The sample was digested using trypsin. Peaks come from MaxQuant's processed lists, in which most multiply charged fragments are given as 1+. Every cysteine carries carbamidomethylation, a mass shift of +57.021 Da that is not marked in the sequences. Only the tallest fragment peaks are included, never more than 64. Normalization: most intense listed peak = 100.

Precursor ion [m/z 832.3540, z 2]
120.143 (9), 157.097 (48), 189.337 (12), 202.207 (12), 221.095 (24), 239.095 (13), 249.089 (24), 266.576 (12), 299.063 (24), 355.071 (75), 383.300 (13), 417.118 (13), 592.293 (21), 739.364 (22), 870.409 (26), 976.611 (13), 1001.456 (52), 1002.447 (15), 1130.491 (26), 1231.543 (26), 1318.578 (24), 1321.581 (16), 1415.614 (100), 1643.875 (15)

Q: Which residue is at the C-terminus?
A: Lysine, written K.

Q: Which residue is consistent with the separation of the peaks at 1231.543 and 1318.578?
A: Gap: 87.035 | Match: serine (S) | Residue mass: 87.032

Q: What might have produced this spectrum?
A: M[Oxidation]TPSTEMMFSDGSVK
Posterior probability: 0.99

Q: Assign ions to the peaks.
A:
- 221.095: a2
- 249.089: b2
- 592.293: y6
- 739.364: y7
- 870.409: y8
- 1001.456: y9
- 1130.491: y10
- 1231.543: y11
- 1318.578: y12
- 1415.614: y13

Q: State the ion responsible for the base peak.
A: The signal at m/z 1415.614 is annotated y13: the last 13 residues (PSTEMMFSDGSVK), charge 1+.